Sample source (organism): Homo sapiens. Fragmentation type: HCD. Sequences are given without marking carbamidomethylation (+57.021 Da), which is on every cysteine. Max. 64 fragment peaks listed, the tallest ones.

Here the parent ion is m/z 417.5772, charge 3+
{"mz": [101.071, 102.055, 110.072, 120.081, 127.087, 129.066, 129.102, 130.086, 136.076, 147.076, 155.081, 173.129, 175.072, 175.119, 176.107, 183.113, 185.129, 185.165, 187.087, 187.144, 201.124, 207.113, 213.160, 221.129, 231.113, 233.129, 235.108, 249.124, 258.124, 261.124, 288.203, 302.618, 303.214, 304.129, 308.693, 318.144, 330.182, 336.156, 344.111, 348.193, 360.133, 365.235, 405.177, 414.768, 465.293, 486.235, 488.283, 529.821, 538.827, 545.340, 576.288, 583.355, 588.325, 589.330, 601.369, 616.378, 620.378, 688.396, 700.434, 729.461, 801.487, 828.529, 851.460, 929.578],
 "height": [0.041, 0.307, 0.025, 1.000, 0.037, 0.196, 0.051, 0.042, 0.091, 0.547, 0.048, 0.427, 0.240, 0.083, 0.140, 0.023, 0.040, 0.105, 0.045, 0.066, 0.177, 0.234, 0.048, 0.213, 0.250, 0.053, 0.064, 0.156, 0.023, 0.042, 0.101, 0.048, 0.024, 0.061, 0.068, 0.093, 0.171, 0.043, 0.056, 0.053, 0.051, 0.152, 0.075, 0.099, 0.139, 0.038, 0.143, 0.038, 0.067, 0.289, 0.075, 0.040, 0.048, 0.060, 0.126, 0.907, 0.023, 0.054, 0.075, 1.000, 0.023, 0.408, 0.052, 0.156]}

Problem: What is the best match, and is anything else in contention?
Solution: SSFTVLAELRK [0.99]

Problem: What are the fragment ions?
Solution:
102.055,imm. E
120.081,imm. F
129.102,y1-H2O
130.086,y1-NH3
147.076,a2
173.129,internal TV-CO
175.072,b2
183.113,internal TV-H2O
185.129,internal LA
185.165,internal VL-CO
201.124,internal TV
207.113,internal SF-CO
213.160,internal VL
221.129,internal FT-CO
231.113,internal FT-H2O
235.108,internal SF
249.124,internal FT
303.214,y2
304.129,b3-H2O
308.693,y5^2+
318.144,internal SFT-H2O
330.182,internal FTV-H2O
336.156,internal SFT
348.193,internal FTV
365.235,y6^2+
405.177,b4-H2O
414.768,y7^2+
465.293,y8^2+
529.821,y9-H2O^2+
538.827,y9^2+
545.340,y4
616.378,y5
729.461,y6
828.529,y7
929.578,y8

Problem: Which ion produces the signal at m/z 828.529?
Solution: At m/z 828.529: y7, corresponding to the last 7 residues (VLAELRK), charge 1+.

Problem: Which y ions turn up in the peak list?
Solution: y2, y4, y5, y6, y7, y8 and y9.

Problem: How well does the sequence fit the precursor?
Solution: The calculated m/z equals 417.5750; accordingly, the error equals +5.4 ppm.